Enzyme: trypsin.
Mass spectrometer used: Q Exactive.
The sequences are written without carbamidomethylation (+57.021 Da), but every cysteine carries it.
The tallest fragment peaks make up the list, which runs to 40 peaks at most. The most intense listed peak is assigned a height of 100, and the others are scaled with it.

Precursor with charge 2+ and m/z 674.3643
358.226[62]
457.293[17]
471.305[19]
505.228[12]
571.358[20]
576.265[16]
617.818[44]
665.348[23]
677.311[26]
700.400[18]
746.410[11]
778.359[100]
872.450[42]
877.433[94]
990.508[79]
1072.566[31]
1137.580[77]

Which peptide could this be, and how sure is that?
LPFLVTTADENK (very strong, 99%)

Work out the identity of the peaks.
* 505.228 = y(4)
* 576.265 = y(5)
* 677.311 = y(6)
* 778.359 = y(7)
* 877.433 = y(8)
* 990.508 = y(9)
* 1137.580 = y(10)
* 617.818 = y(11)++
* 471.305 = b(4)
* 665.348 = precursor-H2O++

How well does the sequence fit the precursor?
With a calculated m/z of 674.3614, the error comes to +4.3 ppm.

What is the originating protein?
Aspartate--tRNA ligase, chloroplastic/mitochondrial (At4g33760, F4JJT9), residues 183 to 194 (shared; other genes: 3).

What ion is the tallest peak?
You are looking at y(7) at m/z 778.359, which corresponds to the last 7 residues (TTADENK), charge 1+.

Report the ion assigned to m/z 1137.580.
m/z 1137.580: y(10), the last 10 residues (FLVTTADENK), charge 1+.